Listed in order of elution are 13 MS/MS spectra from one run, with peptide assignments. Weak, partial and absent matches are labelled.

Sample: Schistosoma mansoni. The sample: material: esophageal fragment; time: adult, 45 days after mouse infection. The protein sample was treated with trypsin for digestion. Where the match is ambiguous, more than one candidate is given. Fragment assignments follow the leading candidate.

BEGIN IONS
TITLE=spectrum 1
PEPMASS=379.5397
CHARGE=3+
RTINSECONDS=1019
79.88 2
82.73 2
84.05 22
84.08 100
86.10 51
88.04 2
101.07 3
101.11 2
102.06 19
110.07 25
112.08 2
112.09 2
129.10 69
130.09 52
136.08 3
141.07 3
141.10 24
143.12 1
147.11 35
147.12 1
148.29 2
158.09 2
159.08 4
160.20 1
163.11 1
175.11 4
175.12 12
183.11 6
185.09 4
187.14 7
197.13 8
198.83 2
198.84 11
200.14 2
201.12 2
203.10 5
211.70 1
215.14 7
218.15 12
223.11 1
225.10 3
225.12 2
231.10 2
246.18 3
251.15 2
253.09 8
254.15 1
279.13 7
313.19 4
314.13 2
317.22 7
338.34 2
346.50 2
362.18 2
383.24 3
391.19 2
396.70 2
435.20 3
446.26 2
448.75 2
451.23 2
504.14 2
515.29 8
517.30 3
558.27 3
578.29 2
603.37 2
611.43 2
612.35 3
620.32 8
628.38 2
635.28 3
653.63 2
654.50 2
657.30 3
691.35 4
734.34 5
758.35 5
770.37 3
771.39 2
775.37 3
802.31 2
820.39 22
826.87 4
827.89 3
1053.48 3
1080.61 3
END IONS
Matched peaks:
84.05,Imm-E-H2O
84.08,Imm-K-NH3
88.04,Imm-D
101.11,Imm-K
102.06,Imm-E
112.09,Imm-R-NH3
129.10,y(1)-H2O
130.09,y(1)-NH3
136.08,Imm-Y
147.11,y(1)
200.14,y(2)-H2O
201.12,y(2)-NH3
218.15,y(2)
317.22,y(3)
435.20,RYD internal
446.26,y(4)
451.23,b(7)-H2O++
517.30,y(5)
620.32,b(4)
691.35,b(5)
820.39,b(6)
Call: K(cam)RYDAEVAK
Assignment confidence: doubtful
Also possible: (cam)-KRYDAEVAK [doubtful]; KRYD(cam)AEVAK [doubtful]

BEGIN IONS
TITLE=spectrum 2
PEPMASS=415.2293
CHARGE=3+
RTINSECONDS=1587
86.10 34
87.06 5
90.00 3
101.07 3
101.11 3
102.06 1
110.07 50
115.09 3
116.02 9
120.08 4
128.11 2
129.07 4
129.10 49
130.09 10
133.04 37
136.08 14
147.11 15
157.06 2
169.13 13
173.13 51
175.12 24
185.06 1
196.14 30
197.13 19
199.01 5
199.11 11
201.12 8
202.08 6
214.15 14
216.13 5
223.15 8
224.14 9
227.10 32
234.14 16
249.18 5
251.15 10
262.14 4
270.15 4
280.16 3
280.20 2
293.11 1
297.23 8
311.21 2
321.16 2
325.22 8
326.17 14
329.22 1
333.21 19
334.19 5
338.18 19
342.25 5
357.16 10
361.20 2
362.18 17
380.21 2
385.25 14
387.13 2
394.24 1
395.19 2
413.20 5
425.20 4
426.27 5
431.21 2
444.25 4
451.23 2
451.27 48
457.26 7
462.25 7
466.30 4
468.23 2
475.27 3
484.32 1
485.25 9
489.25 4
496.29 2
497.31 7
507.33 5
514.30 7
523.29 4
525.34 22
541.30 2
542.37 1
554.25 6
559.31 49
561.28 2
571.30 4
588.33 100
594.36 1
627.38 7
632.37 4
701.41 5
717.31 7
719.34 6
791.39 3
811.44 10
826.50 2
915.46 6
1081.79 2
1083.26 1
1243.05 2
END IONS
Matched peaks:
86.10,Imm-L/I
101.11,Imm-K
102.06,Imm-E
129.10,y(1)-H2O
130.09,y(1)-NH3
133.04,Imm-C(cam)
147.11,y(1)
173.13,a(2)
201.12,b(2)
216.13,y(2)-H2O
234.14,y(2)
280.16,y(5)++
311.21,b(3)-H2O
325.22,KPV internal
326.17,PEV internal
329.22,b(3)
333.21,y(3)
357.16,PVC(cam) internal
387.13,C(cam)PE internal
413.20,PEVS internal
426.27,b(4)
444.25,y(4)-H2O
462.25,y(4)
485.25,KPVC(cam) internal
507.33,b(5)-H2O
525.34,b(5)
541.30,y(5)-H2O
559.31,y(5)
719.34,y(6)
915.46,y(8)
Call: SLKPVC(cam)PEVSK
Assignment confidence: confident
PTMs: carbamidomethylation on C6
Elemental formula: C54H94N14O17S

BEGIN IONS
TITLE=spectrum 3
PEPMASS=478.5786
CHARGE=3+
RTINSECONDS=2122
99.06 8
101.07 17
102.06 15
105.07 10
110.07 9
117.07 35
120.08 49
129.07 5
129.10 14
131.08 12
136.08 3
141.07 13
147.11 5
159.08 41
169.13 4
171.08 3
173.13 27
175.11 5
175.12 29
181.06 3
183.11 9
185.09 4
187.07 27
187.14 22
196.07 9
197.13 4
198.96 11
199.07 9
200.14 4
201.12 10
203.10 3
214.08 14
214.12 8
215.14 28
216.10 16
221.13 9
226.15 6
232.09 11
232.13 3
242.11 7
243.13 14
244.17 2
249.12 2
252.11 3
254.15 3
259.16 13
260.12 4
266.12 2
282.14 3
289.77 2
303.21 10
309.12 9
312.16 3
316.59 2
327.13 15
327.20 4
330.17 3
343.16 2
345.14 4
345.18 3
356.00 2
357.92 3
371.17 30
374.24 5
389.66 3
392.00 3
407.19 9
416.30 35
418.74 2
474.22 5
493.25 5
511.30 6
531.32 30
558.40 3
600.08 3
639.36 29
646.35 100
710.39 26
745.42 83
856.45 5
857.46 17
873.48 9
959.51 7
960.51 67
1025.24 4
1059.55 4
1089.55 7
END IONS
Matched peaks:
101.07,Imm-Q
102.06,Imm-E
117.07,a(1)
175.12,y(1)
200.14,y(3)-NH3++
214.08,b(2)-H2O
232.09,b(2)
303.21,y(2)
312.16,SLE-H2O internal
327.13,ESQ-H2O internal
330.17,SLE internal
343.16,QVD internal
345.14,ESQ internal
345.18,b(3)
416.30,y(3)
474.22,b(4)
531.32,y(4)
646.35,y(5)
745.42,y(6)
856.45,y(7)-NH3
873.48,y(7)
960.51,y(8)
1089.55,y(9)
Call: (cam)-SSLESQVDDLKR
Assignment confidence: leaning

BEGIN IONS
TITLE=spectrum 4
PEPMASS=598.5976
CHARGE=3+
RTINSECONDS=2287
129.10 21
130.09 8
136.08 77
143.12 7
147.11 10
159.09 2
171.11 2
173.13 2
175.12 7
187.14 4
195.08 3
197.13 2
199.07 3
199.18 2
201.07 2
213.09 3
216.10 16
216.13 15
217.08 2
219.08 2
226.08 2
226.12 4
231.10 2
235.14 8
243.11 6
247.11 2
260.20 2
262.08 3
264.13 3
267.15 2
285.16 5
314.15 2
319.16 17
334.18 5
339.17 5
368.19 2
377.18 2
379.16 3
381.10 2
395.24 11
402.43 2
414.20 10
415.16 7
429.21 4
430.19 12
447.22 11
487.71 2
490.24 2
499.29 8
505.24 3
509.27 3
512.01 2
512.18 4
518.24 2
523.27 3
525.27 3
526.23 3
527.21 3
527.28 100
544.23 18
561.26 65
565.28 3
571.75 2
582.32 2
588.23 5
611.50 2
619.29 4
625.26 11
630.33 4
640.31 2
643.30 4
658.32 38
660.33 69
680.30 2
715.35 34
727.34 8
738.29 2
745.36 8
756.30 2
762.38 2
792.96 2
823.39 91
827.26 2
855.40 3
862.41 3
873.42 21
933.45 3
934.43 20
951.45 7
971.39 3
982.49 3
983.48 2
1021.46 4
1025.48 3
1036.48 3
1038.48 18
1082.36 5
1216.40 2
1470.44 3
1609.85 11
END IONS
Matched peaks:
129.10,y(1)-H2O
130.09,y(1)-NH3
136.08,Imm-Y
147.11,y(1)
201.07,MS-H2O internal
216.10,SQ internal
216.13,b(2)
219.08,MS internal
243.11,NQ internal
285.16,b(3)-H3PO4
319.16,y(3)
377.18,YVN internal
379.16,SQY internal
414.20,b(4)-H3PO4
415.16,NQGD internal
429.21,y(4)-H2O
430.19,y(4)-NH3
447.22,y(4)
505.24,QYVN internal
512.18,b(4)
527.28,b(5)-H3PO4
544.23,y(5)-NH3
561.26,y(5)
625.26,b(5)
643.30,y(6)-NH3
658.32,b(6)-H3PO4
660.33,y(6)
738.29,b(6)-H2O
745.36,b(7)-H3PO4
756.30,b(6)
823.39,y(7)
873.42,b(8)-H3PO4
933.45,y(8)-H2O
934.43,y(8)-NH3
951.45,y(8)
971.39,b(8)
1021.46,y(9)-NH3
1036.48,b(9)-H3PO4
1038.48,y(9)
Call: SKS(ph)EIMSQYVNQGDK
Assignment confidence: fairly confident
PTMs: phosphorylation on S3
Elemental formula: C71H117N20O30PS

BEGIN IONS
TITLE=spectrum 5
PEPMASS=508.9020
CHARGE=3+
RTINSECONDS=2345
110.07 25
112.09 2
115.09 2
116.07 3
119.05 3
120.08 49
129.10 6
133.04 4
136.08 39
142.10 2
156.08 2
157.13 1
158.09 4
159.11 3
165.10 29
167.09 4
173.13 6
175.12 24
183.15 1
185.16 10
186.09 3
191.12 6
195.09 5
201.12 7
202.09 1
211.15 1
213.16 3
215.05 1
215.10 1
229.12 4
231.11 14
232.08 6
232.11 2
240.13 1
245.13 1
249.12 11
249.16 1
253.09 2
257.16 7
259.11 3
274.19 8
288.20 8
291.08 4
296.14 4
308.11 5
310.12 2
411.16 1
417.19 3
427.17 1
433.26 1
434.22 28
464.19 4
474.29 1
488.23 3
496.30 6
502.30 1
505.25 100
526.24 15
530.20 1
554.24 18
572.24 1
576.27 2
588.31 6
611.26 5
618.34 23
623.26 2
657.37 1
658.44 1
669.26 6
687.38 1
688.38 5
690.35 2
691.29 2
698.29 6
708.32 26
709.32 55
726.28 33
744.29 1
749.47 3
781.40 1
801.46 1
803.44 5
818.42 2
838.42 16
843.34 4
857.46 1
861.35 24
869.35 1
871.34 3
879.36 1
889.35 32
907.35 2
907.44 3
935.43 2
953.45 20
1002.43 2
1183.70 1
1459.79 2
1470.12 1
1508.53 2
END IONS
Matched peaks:
110.07,Imm-H
112.09,Imm-R-NH3
120.08,Imm-F
133.04,Imm-C(cam)
136.08,Imm-Y
158.09,y(1)-NH3
167.09,GH-CO internal
175.12,y(1)
195.09,GH internal
232.08,AC(cam) internal
249.12,a(2)
253.09,HN(deam) internal
257.16,y(2)-NH3
259.11,b(2)-H2O
274.19,y(2)
296.14,TGH internal
310.12,GHN(deam) internal
411.16,TGHN(deam) internal
417.19,y(3)-NH3
434.22,y(3)
488.23,y(4)-NH3
505.25,y(4)
554.24,b(5)-H2O
572.24,b(5)
618.34,y(5)
669.26,b(6)-H2O
726.28,b(7)-H2O
744.29,b(7)
781.40,y(6)
838.42,y(7)
879.36,a(8)
889.35,b(8)-H2O
907.35,b(8)
953.45,y(8)
1002.43,b(9)-H2O
Call: EFTGHN(deam)GYIAC(cam)VR
Assignment confidence: confident
PTMs: deamidation on N6 and carbamidomethylation on C11
Elemental formula: C66H97N19O21S

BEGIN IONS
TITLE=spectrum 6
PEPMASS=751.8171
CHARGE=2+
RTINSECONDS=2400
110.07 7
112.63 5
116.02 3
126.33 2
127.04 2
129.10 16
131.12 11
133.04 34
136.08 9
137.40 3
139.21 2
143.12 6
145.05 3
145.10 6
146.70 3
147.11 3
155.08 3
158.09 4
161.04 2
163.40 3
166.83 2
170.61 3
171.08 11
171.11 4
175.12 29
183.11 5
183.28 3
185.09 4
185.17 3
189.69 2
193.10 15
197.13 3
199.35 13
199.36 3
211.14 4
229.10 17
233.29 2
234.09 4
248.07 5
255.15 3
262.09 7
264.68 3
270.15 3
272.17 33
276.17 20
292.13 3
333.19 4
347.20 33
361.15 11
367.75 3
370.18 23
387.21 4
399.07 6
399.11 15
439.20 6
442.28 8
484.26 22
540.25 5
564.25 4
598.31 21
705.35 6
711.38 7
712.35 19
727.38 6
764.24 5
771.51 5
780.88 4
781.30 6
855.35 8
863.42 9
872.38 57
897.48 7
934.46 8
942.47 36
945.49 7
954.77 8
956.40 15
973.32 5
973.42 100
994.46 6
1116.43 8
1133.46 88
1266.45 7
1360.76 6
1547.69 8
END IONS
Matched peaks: nothing assigned
Call: not identified

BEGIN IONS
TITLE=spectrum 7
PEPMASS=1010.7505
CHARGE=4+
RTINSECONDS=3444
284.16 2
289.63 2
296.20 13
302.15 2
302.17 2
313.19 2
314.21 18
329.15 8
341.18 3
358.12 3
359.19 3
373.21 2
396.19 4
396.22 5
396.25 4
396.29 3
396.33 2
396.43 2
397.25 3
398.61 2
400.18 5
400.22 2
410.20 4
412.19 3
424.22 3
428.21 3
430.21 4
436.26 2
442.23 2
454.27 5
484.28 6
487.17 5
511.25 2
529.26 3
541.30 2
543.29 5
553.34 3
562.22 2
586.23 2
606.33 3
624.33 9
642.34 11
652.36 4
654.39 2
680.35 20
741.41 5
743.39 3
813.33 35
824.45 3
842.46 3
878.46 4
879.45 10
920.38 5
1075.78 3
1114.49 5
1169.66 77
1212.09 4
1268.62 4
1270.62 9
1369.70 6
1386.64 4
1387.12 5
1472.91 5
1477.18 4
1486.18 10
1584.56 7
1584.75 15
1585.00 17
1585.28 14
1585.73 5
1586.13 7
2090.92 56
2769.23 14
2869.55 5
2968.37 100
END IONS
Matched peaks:
284.16,TVT-H2O internal
296.20,b(3)-H2O
302.15,PGF internal
302.17,TVT internal
314.21,b(3)
359.19,TGTV internal
430.21,PGFQ internal
484.28,b(5)-H2O
541.30,b(6)-H2O
543.29,PGFQI internal
642.34,b(7)-H2O
680.35,PGFQIH internal
741.41,b(8)-H2O
813.33,y(7)
842.46,b(9)-H2O
1114.49,y(19)++
1169.66,b(12)
2090.92,y(18)
2968.37,y(26)
Call: IVTSTGTVTIVPTPGFQIHPPRPQ(deam)PEC(cam)ISDYC(cam)SNGGR
Assignment confidence: tentative

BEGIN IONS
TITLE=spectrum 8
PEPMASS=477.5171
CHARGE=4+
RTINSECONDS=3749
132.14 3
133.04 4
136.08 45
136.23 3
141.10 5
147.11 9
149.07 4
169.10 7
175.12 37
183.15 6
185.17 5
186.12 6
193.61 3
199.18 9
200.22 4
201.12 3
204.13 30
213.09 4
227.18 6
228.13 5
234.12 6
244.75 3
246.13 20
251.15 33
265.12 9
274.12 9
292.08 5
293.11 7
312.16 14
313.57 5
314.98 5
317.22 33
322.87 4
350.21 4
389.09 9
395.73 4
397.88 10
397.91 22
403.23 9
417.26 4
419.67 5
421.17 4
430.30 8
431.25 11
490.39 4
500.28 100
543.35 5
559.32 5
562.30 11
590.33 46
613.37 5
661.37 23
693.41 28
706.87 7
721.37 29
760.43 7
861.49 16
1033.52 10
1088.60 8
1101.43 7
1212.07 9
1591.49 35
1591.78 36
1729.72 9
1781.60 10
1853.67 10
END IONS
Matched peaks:
136.08,Imm-Y
175.12,y(1)
251.15,b(2)
312.16,PDV internal
403.23,y(3)
421.17,YEQ internal
500.28,y(4)
562.30,b(5)
613.37,y(5)
661.37,b(6)
760.43,b(7)
1033.52,y(8)
Call: LHPDVVVIYEQLPLDR via the M+1 peak
Assignment confidence: confident
PTMs: none
Elemental formula: C88H140N22O25

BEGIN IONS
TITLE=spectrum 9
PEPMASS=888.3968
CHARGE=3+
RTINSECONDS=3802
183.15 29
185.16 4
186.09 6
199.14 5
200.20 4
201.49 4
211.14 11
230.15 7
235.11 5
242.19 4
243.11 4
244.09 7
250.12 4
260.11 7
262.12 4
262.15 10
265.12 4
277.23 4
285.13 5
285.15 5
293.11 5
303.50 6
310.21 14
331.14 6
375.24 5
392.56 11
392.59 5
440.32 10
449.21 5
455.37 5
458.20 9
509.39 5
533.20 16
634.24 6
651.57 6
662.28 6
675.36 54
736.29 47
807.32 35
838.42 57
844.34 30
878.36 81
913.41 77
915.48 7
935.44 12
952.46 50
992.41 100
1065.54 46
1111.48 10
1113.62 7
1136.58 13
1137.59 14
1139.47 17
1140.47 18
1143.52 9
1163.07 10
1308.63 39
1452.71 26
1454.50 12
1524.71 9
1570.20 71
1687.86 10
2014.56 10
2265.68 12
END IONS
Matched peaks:
186.09,AN internal
235.11,FS internal
244.09,GDA internal
262.12,NF internal
262.15,y(2)
375.24,y(3)
458.20,b(3)
675.36,y(6)
736.29,b(5)
807.32,b(6)
838.42,y(7)
878.36,b(7)
935.44,y(8)-NH3
952.46,y(8)
992.41,b(8)
1065.54,y(9)
1111.48,a(9)
1136.58,y(10)
1139.47,b(9)
1140.47,b(9) M+1
1308.63,y(12)
1524.71,y(14)
Call: (cam)-REDYDAANFSEGDALNYGGWLSR
Assignment confidence: leaning

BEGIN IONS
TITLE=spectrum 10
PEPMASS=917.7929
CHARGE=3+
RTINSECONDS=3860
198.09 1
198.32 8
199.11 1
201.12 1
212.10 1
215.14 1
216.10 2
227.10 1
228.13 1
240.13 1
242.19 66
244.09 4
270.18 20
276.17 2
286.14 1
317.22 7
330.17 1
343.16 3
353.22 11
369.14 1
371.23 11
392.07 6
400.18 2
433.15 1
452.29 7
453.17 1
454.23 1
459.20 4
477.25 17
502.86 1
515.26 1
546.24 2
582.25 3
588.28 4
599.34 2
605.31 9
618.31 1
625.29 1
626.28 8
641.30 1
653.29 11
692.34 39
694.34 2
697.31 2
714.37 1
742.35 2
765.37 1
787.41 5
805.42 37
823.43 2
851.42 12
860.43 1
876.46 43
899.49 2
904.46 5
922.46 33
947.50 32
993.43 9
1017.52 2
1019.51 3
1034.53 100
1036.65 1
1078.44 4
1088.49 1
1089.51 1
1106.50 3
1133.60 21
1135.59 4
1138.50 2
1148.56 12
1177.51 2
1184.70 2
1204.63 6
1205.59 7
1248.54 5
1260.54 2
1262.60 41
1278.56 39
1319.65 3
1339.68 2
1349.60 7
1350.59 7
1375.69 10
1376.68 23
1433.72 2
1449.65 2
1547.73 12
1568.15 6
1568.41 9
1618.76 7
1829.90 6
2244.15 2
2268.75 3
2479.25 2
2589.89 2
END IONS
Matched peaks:
198.09,SQ-H2O internal
199.11,PE-CO internal
201.12,TV internal
215.14,LT internal
216.10,SQ internal
227.10,PE internal
228.13,GGI internal
242.19,a(2)
244.09,EGG internal
270.18,b(2)
286.14,IGD internal
317.22,y(3)
330.17,TVE internal
343.16,GIGD internal
353.22,b(3)-H2O
371.23,b(3)
433.15,SQC(cam)G internal
452.29,b(4)-H2O
453.17,EDHA internal
454.23,PEGGI internal
459.20,QC(cam)GI internal
477.25,y(4)
588.28,y(5)-NH3
599.34,b(5)
605.31,y(5)
692.34,y(6)
714.37,b(6)
765.37,b(15)-H2O++
787.41,y(7)-H2O
805.42,y(7)
823.43,a(7)
851.42,b(7)
876.46,y(8)
904.46,b(8)-H2O
922.46,b(8)
947.50,y(9)
1019.51,b(9)
1034.53,y(10)
1133.60,y(11)
1148.56,b(10)
1204.63,y(12)
1262.60,b(12)
1375.69,b(13)
1376.68,y(14)
1547.73,b(15)
1618.76,b(16)
1829.90,y(19)
Call: (cam)-VLTVEDHAPEGGIGDAVSAALSQC(cam)GIK
Assignment confidence: leaning

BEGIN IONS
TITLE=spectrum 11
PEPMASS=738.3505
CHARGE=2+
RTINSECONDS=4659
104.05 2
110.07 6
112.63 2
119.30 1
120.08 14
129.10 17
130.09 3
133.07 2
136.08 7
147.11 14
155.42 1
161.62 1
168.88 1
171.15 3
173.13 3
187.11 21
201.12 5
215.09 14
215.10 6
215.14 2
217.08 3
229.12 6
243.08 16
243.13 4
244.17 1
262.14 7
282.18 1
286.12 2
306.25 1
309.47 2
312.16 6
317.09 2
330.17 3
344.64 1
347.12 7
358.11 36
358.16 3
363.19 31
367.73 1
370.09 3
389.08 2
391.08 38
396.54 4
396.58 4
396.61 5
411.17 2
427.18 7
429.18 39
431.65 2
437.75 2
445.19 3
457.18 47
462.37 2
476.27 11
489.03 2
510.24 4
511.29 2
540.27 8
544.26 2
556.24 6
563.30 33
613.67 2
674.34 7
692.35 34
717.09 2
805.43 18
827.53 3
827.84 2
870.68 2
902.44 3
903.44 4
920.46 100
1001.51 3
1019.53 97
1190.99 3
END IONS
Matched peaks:
129.10,y(1)-H2O
130.09,y(1)-NH3
147.11,y(1)
173.13,SI-CO internal
187.11,VD-CO internal
201.12,SI internal
215.09,a(2)
215.10,VD internal
215.14,IT internal
217.08,ES internal
229.12,DI internal
243.08,b(2)
243.13,IE internal
262.14,y(2)
312.16,IES-H2O internal
330.17,IES internal
358.11,b(3)
358.16,DIE internal
363.19,y(3)
429.18,a(4)
445.19,DIES internal
457.18,b(4)
476.27,y(4)
556.24,b(5)
563.30,y(5)
674.34,y(6)-H2O
692.35,y(6)
805.43,y(7)
902.44,y(8)-H2O
903.44,y(8)-NH3
920.46,y(8)
1001.51,y(9)-H2O
1019.53,y(9)
Call: C(pyrocam)VDVVDIESITDK
Assignment confidence: leaning

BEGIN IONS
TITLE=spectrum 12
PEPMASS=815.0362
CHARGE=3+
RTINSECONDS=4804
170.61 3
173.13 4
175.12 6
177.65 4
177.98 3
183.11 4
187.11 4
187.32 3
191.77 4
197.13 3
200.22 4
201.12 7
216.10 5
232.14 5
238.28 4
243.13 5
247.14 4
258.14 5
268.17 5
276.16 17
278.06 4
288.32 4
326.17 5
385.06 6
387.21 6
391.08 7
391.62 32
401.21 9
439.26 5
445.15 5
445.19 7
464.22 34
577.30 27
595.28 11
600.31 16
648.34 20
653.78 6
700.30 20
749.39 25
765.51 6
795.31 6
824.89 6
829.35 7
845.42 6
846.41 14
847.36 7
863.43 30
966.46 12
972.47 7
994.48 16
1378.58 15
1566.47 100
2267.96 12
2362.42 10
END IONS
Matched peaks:
173.13,SL-CO internal
183.11,SL-H2O internal
201.12,SL internal
216.10,NT internal
243.13,LE internal
258.14,y(2)-H2O
276.16,y(2)
445.19,SLED internal
464.22,y(4)
577.30,y(5)
648.34,y(6)
700.30,b(6)
749.39,y(7)
845.42,y(8)-H2O
846.41,y(8)-NH3
847.36,b(7)
863.43,y(8)
994.48,y(9)
1378.58,b(12)
Call: C(pyrocam)PTKTEFSSLEDAMNTALGMEK
Assignment confidence: doubtful

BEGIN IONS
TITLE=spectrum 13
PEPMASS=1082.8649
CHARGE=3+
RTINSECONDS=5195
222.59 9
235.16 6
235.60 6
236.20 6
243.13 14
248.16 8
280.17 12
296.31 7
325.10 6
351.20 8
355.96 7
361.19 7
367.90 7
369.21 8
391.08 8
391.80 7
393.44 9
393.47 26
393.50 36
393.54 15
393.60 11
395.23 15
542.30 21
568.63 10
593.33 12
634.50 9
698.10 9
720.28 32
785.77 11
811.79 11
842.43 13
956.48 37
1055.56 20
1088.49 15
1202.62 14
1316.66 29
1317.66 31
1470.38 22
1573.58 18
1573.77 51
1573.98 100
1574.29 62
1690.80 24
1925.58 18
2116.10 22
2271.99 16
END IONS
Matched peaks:
243.13,b(2)
248.16,y(2)
361.19,FVN internal
369.21,PISA internal
395.23,y(3)
542.30,y(4)
593.33,b(6)-H2O
842.43,y(7)
956.48,y(8)
1055.56,y(9)
1202.62,y(10)
1317.66,y(11)
1690.80,y(15)
Call: ELPISAPSFGESDIIGC(cam)GVN(deam)FVNNSVFFTK
Assignment confidence: tentative
Also possible: ELPISAPSFGESDIIGC(cam)GVNFVNNSVFFTK via the M+1 peak [doubtful]